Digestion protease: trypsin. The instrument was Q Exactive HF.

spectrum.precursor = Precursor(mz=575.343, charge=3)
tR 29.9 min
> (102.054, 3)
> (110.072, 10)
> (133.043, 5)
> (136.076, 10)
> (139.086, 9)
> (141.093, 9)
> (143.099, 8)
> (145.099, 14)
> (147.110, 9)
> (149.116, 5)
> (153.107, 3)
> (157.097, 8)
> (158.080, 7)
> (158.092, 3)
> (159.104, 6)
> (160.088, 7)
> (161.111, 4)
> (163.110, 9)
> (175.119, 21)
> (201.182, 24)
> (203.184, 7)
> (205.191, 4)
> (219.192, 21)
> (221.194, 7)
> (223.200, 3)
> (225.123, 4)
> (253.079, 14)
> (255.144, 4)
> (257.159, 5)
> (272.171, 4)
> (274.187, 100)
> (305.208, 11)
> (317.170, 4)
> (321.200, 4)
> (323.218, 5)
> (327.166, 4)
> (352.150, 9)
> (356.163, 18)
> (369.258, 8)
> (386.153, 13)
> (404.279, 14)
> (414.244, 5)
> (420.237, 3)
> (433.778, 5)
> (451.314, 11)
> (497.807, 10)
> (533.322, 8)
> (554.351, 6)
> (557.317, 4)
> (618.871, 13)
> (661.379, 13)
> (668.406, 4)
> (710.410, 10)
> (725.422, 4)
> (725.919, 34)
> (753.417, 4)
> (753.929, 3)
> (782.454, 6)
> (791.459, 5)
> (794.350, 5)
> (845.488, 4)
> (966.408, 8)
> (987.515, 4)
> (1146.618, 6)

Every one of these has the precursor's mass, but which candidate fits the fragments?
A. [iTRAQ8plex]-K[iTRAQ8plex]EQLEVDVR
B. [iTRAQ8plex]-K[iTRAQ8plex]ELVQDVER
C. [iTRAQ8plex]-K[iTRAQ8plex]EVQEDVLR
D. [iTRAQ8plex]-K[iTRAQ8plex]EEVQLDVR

A

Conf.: 0.99
Peak labels: [(175.119, "y1"), (274.187, "y2"), (987.515, "y8"), (369.258, "b1²⁺"), (433.778, "b2²⁺"), (497.807, "b3²⁺"), (554.351, "b4²⁺"), (618.871, "b5²⁺"), (668.406, "b6²⁺"), (725.919, "b7²⁺"), (158.092, "y1-NH3"), (257.159, "y2-NH3"), (102.054, "E immonium")]